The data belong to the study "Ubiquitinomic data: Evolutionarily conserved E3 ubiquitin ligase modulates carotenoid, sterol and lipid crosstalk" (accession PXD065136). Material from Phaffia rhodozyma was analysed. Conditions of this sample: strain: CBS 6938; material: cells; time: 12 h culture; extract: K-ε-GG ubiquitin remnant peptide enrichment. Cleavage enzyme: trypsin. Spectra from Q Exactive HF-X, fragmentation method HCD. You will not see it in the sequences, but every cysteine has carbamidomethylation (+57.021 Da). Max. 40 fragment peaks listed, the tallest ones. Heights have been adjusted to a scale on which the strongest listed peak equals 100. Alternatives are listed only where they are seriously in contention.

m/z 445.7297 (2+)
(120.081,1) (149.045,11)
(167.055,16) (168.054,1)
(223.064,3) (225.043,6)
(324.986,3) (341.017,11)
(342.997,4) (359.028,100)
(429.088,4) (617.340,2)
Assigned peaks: y5 617.340; imm. F 120.081
Putative peptide: SWPFPTR, 60% or other, 40%
Measured neutral mass: 889.445 Da